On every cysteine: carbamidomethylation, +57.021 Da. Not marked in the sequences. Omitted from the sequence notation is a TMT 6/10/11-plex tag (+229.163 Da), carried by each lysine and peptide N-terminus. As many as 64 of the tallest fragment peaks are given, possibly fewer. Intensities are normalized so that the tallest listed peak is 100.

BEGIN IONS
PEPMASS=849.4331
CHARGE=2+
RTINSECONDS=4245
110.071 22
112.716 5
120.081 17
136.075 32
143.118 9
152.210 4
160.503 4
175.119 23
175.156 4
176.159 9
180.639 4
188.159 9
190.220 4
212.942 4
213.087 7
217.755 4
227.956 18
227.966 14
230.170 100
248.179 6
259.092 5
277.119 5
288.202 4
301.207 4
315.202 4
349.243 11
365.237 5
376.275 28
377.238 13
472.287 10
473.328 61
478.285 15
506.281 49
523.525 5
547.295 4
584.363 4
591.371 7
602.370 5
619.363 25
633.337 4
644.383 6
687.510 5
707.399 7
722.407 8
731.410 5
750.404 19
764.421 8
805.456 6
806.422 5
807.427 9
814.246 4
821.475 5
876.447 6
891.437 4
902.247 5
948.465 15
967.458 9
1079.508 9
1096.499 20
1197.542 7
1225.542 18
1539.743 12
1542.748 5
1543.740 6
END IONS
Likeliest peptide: FELMGCEEPK
Estimated confidence: 99%
Chemical formula: C69[13C]8H122N14[15N]2O22S2 | Error: -3.2 ppm | Intensity explained: 60% | Backbone bonds with an ion: 9 of 9 | From protein: Uninflatable, isoform C (uif, E1JHA6) | Position in protein: 1439-1448 | Organism: Drosophila melanogaster | Order taken from the database: none
What each peak is: 230.170 whole tag; 473.328 y2+; 506.281 b2+; 376.275 y1+; 619.363 b3+; 1096.499 b7+; 750.404 b4+; 1225.542 b8+; 120.081 immonium F; 948.465 y6+; 478.285 a2+; 377.238 b1+; 349.243 a1+; 1079.508 y7+; 807.427 b5+; 967.458 b6+; 722.407 a4+; 1197.542 a8+; 591.371 a3+; 602.370 y3+; 259.092 internal-EE; 731.410 y4+; 584.363 y3-H2O+; 891.437 y5+

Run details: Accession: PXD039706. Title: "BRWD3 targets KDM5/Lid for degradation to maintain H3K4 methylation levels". The sample derives from Drosophila melanogaster. enzyme=trypsin. Acquisition details: instrument Orbitrap Fusion, fragmentation HCD.